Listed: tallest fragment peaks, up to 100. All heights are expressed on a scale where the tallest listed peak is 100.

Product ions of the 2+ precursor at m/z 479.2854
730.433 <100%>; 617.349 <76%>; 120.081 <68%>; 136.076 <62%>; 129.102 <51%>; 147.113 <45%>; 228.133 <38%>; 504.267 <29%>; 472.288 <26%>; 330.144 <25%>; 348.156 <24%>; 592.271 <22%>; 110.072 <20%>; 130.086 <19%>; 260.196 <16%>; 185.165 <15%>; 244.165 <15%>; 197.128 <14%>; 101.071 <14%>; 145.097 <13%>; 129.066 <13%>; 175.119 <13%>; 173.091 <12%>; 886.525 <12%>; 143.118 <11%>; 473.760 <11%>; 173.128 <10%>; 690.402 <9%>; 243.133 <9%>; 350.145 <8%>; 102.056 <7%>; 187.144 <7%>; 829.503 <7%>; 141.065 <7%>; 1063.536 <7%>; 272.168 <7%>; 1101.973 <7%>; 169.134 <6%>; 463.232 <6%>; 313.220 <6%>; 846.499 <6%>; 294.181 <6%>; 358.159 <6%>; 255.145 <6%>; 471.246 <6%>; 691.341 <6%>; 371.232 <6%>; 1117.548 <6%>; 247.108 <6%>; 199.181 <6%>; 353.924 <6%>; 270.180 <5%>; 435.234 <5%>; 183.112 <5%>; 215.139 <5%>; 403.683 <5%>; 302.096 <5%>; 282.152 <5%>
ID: AGVLLDELK (very high)
PTMs: none | Precursor error: +2.1 ppm | Bonds covered: 7 of 8 | Protein match: Mannose-1-phosphate guanylyltransferase (GDP) (Fjoh_0355, A5FN33) | Protein's organism: Flavobacterium johnsoniae | Neutral mass: 956.556 Da | Stretches of unproven order: D6-E7
Assigned peaks:
ion	m/z
a2	101.07
imm. E	102.06
b2	129.07
y1-H2O	129.10
y1-NH3	130.09
y1	147.11
b3	228.13
y2	260.20
int(GVL)	270.18
int(LDE)	358.16
y3-H2O	371.23
int(LLDE)	471.25
y4	504.27
y5	617.35
y6	730.43
y7	829.50
y8	886.53

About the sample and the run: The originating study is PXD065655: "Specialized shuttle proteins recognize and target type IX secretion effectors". Taxonomy: Flavobacterium johnsoniae. Recorded for this sample: strain: CJ1827 (streptomycin-resistant derivative of ATCC 17061); material: cell lysate; medium: Casitone Yeast Extract (CYE); extract: anti-GFP co-immunoprecipitation after DSSO cross-linking. Digestion enzyme: trypsin. Acquisition was done on Q Exactive Plus. Fragments with a clear isotope pattern were recalculated as singly charged ions.